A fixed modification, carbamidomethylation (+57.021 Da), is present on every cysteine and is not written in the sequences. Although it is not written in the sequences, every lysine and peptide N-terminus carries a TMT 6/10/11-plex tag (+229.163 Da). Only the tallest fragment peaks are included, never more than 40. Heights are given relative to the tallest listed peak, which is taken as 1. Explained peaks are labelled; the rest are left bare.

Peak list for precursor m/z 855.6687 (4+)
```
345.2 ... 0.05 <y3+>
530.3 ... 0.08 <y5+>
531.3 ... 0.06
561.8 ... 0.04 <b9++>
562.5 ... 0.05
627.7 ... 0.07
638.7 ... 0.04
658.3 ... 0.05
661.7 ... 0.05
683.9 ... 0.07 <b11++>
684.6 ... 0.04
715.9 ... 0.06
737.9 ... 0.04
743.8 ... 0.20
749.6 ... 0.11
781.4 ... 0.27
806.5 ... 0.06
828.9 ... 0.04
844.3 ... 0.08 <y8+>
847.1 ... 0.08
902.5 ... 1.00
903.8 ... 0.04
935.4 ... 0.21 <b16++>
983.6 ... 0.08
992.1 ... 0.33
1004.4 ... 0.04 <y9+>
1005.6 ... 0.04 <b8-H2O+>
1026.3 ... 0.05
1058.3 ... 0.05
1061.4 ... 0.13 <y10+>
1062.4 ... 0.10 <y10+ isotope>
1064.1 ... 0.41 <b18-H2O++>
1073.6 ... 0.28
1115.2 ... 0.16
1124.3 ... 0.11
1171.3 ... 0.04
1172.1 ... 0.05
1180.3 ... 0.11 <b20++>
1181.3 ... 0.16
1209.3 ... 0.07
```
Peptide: VASGNDHLVMLTNDGDLYTLGCGEQGQLGR [fairly high]
Modified residues: only the fixed ones
Calculated monoisotopic mass: 3418.6448 Da
Backbone bonds with an ion: 8 of 29
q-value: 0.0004
From protein: Regulator of chromosome condensation (Rcc1, Q8VE37)
Protein positions: 177-206

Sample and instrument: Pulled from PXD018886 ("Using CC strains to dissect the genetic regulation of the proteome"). Taxonomy: Mus musculus. Recorded for this sample: material: liver; strain: Collaborative Cross inbred strains (mixed); mixed: 10 Collaborative Cross mice of both sexes plus pooled reference channel. The protein sample was treated with trypsin for digestion. MS/MS on Orbitrap Fusion Lumos, fragmentation by CID. Low-resolution MS/MS; allow 0.5 m/z on fragment masses.